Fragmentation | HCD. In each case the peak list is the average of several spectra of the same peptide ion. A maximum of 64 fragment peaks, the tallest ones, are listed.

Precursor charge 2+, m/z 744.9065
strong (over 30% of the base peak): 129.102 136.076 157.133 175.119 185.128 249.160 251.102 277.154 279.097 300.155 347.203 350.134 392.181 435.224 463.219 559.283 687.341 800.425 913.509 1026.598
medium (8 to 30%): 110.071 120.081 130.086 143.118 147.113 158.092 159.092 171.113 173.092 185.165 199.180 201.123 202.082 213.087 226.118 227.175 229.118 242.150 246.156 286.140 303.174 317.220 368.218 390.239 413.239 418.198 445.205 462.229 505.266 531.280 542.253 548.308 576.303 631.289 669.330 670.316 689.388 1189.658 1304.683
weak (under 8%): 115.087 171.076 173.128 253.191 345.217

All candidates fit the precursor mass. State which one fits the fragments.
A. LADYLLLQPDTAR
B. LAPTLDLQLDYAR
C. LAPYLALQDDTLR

A - LADYLLLQPDTAR. How many b and y ions match? 16 for A, 4 for B and 3 for C.

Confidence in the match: confident, 99%
Assignments: 136.076 is imm. Y, 157.133 is a2, 158.092 is y1-NH3, 173.092 is internal TA, 175.119 is y1, 185.128 is b2, 199.180 is internal LL-CO, 213.087 is internal PD, 226.118 is internal QP, 227.175 is internal LL, 242.150 is internal LQ, 246.156 is y2, 249.160 is internal YL-CO, 251.102 is internal DY-CO, 277.154 is internal YL, 279.097 is internal DY, 300.155 is b3, 347.203 is y3, 350.134 is internal ADY, 390.239 is internal YLL, 392.181 is internal DYL, 435.224 is a4, 445.205 is b4-H2O, 462.229 is y4, 463.219 is b4, 505.266 is internal DYLL, 542.253 is y5-NH3, 548.308 is a5, 559.283 is y5, 576.303 is b5, 669.330 is y6-H2O, 670.316 is y6-NH3, 687.341 is y6, 689.388 is b6, 800.425 is y7, 913.509 is y8, 1026.598 is y9, 1189.658 is y10, 1304.683 is y11